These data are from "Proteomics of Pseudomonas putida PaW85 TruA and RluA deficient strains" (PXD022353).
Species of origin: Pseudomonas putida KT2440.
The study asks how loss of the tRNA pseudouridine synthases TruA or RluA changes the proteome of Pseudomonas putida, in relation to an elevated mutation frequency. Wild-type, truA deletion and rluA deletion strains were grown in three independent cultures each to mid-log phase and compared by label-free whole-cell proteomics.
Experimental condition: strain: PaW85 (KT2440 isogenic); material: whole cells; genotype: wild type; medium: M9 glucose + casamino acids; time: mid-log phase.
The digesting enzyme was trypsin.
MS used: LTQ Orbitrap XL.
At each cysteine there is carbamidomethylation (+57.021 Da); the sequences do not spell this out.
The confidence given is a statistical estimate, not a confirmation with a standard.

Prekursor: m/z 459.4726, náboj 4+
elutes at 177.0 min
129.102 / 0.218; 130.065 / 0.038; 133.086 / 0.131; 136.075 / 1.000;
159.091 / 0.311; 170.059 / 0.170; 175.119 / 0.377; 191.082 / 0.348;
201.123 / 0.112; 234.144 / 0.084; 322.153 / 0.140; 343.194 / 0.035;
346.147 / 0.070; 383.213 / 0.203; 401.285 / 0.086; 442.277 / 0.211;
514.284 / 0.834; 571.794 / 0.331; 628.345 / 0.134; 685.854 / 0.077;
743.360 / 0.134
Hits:
  YWDDLDIRFPMAHR	99%
Species: Pseudomonas putida; Order taken from the database: Y1-W2, I7-M11, A12-H13
Fragment ions:
129.102 / 0.218 = unassigned; 130.065 / 0.038 = unassigned; 133.086 / 0.131 = unassigned; 136.075 / 1.000 = imm(Y);
159.091 / 0.311 = imm(W); 170.059 / 0.170 = unassigned; 175.119 / 0.377 = y1; 191.082 / 0.348 = unassigned;
201.123 / 0.112 = unassigned; 234.144 / 0.084 = unassigned; 322.153 / 0.140 = a2; 343.194 / 0.035 = y8+++;
346.147 / 0.070 = unassigned; 383.213 / 0.203 = y3; 401.285 / 0.086 = unassigned; 442.277 / 0.211 = unassigned;
514.284 / 0.834 = y8++; 571.794 / 0.331 = y9++; 628.345 / 0.134 = y10++; 685.854 / 0.077 = y11++;
743.360 / 0.134 = y12++